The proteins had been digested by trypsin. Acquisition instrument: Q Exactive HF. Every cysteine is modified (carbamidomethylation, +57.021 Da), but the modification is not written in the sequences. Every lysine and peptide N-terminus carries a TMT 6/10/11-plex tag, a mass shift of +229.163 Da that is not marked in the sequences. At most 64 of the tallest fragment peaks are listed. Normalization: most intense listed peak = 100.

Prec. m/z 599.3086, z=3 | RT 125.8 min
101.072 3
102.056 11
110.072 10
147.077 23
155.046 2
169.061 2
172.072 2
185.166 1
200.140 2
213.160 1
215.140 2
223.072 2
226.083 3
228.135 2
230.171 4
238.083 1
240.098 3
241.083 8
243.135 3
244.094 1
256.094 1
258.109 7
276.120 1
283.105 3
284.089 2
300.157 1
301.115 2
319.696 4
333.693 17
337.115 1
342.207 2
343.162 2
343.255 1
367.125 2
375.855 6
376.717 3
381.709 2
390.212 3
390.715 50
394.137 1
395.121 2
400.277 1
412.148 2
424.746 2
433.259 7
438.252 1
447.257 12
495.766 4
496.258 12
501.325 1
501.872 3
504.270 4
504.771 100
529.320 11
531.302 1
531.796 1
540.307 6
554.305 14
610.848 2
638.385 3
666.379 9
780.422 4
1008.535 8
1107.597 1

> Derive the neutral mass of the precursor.
1794.904 Da [(m/z − 1.00728) × 3].

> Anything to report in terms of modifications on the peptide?
No modifications to list.

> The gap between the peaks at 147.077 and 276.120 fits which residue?
It works out to 129.043, which fits glutamate (E) (residue mass 129.043).

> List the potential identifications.
LGEHNIDVLEGNEQ, probability 0.99

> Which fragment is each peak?
b7^2 504.771, b5^2 390.715, y1 147.077, b4^2 333.693, b8^2 554.305, b7-NH3^2 496.258, b6^2 447.257, b3 529.320, imm(E) 102.056, imm(H) 110.072, b4 666.379, b7 1008.535, y2-H2O 258.109, b5 780.422, b7-H2O^2 495.766, tag ion 230.171, internal-NE-H2O 226.083, internal-EGN-H2O 283.105, internal-LE 243.135, imm(Q) 101.072, a4 638.385, internal-NID 343.162, internal-GN 172.072, internal-EGN 301.115, internal-NI 228.135, b5-H2O^2 381.709, b9^2 610.848, internal-NI-CO 200.140, internal-LE-CO 215.140, a3 501.325, b8 1107.597, internal-NE 244.094, b2 400.277, b1 343.255, internal-VL 213.160, internal-LEG 300.157, y2 276.120, b6-H2O^2 438.252, internal-VL-CO 185.166

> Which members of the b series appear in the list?
b1, b2, b3, b4, b5, b6, b7, b8 and b9.

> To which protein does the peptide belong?
Trypsin (P00761, Sus scrofa), residues 58 to 71.

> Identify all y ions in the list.
y1 and y2.

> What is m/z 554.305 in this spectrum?
That peak, m/z 554.305, is b8^2: the first 8 residues (LGEHNIDV), charge 2+.